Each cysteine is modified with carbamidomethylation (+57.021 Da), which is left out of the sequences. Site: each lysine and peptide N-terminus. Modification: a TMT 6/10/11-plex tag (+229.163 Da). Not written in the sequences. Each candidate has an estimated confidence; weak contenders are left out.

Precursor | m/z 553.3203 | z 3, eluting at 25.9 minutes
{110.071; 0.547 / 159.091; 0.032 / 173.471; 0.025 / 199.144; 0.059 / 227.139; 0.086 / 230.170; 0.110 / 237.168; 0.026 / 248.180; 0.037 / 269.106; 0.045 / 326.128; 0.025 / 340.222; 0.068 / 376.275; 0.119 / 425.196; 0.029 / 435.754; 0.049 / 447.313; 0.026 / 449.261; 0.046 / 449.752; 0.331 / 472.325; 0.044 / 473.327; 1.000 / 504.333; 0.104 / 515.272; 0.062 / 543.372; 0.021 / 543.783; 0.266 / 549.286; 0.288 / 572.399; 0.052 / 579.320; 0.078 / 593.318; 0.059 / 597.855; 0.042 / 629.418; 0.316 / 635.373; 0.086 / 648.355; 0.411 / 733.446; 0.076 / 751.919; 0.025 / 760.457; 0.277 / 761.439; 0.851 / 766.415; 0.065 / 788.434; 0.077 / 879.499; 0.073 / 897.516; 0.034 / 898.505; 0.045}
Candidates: {"GFDVLHMGVPK": "very strong"}
Modifications: only the fixed ones
Molecular formula: C71[13C]8H126N16[15N]2O18S
Intensity explained: 83%
Cleavages seen: 8 of 10
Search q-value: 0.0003
Order not fixed by the main ion series: G1-D3
Fragment assignments: {"376.275": "y1+ +K", "473.327": "y2+ +P", "237.168": "y2++", "572.399": "y3+ +V", "629.418": "y4+ +G", "760.457": "y5+ +M", "897.516": "y6+ +H", "449.261": "y6++", "549.286": "b3+ +GFD", "648.355": "b4+ +V", "761.439": "b5+ +L", "898.505": "b6+ +H", "449.752": "b6++", "515.272": "b7++ +M", "543.783": "b8++ +G", "593.318": "b9++ +V", "733.446": "a5+", "269.106": "int HM", "326.128": "int HMG", "425.196": "int HMGV", "110.071": "imm. H", "230.170": "cleaved tag"}

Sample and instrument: The biological source of the sample is Thermochaetoides thermophila. Recorded for this sample: strain: CGMCC 3.17990; material: mycelium; medium: CCM medium; time: 3 days growth; temperature: 30, 50 and 55 °C mixed in one TMT set; fraction: 18. Digestion was done with trypsin. Measured on Q Exactive Plus (HCD).